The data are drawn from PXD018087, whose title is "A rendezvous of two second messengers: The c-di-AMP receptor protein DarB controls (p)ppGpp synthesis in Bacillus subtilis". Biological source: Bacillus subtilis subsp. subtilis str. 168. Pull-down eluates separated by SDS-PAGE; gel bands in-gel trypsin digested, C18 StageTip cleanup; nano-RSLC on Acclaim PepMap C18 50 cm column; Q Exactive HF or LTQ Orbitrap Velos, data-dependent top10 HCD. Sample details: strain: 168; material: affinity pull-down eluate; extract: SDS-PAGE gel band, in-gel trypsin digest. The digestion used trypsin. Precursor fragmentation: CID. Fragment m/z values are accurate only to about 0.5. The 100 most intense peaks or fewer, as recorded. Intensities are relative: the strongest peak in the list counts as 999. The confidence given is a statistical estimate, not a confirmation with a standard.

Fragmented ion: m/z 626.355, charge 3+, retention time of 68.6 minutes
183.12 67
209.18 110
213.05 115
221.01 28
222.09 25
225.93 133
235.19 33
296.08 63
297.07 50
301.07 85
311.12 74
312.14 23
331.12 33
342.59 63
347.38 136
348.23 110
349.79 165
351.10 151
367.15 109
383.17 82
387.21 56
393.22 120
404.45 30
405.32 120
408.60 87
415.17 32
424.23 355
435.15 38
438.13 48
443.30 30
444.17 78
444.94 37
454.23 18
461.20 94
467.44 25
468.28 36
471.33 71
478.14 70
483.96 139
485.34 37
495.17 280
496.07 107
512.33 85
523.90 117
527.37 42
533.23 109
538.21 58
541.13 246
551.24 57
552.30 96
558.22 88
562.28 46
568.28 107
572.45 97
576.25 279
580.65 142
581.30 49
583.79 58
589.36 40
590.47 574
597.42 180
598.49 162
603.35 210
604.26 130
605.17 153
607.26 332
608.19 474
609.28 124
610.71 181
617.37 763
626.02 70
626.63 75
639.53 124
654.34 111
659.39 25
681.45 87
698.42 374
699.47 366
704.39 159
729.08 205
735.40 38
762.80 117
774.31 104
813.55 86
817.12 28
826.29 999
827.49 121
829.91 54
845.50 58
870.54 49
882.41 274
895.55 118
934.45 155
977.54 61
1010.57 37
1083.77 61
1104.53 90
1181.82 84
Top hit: LIEDEGGRPLVPVIGQGK
Confidence: 98%
Modified residues: none; Backbone bonds with an ion: 6 of 17; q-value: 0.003; Protein: Uncharacterized protein YxeQ (yxeQ, P54956); Residues: 55-72; Measured neutral mass: 1876.043 Da; Order not shown by the fragments: E3-D4, E5-R8, P9-L10, P12-K18
Peak identities:
698.42,y7
349.79,y7++
704.39,y14++
826.29,y16++ +ED
882.41,y17++ +I
471.33,b4
870.54,b8
541.13,b10++ +PL
590.47,b11++ +V
485.34,y5-NH3
681.45,y7-NH3
209.18,b2-H2O